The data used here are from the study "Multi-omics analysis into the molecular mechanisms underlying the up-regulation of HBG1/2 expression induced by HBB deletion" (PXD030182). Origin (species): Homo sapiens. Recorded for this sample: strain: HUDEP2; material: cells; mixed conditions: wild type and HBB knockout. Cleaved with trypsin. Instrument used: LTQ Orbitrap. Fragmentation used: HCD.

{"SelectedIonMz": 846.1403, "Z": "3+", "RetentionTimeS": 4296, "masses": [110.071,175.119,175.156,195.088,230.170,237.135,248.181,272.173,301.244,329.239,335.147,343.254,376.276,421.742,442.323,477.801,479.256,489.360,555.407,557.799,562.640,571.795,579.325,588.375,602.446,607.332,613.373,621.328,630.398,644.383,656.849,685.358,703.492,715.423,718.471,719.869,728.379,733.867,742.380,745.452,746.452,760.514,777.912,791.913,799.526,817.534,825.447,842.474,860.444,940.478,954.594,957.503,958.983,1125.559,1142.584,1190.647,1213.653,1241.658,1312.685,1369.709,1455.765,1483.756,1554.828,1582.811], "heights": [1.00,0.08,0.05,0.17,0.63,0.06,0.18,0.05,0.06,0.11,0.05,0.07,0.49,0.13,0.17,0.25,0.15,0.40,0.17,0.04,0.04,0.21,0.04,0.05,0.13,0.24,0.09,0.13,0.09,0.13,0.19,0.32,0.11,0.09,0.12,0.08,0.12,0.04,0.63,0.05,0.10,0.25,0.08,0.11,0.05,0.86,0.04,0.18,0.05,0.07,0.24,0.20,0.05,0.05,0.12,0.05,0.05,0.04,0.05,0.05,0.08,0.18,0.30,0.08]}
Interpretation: [TMT6plex]-IMRPDDANVAGNVHGGTILK[TMT6plex]
Posterior probability: 99%
Alternatives: -
Modified residues: a TMT 6/10/11-plex tag on the N-terminus and a TMT 6/10/11-plex tag on K20
Formula: C104[13C]8H188N30[15N]2O32S
Monoisotopic mass: 2535.3997 Da
Protein: Cytosolic acyl coenzyme A thioester hydrolase (ACOT7, O00154)
Taxon: Homo sapiens
Peak annotations:
110.071 → imm H
195.088 → HG internal
230.170 → intact tag
237.135 → VH internal
343.254 → b1
376.276 → y1
421.742 → b5++
477.801 → y7++
479.256 → b6++
489.360 → y2
571.795 → b8++
602.446 → y3
613.373 → b3-NH3
621.328 → b9++
630.398 → b3
656.849 → b10++
685.358 → b11++
703.492 → y4
733.867 → b12-NH3++
742.380 → b12++
760.514 → y5
791.913 → b13++
799.526 → y6-H2O
817.534 → y6
825.447 → b5-NH3
842.474 → b5
860.444 → b14++
940.478 → b6-NH3
954.594 → y7
957.503 → b6
958.983 → b17-H2O++
1125.559 → b8-NH3
1142.584 → b8
1213.653 → a9
1241.658 → b9
1312.685 → b10
1369.709 → b11
1455.765 → a12
1483.756 → b12
1554.828 → a13
1582.811 → b13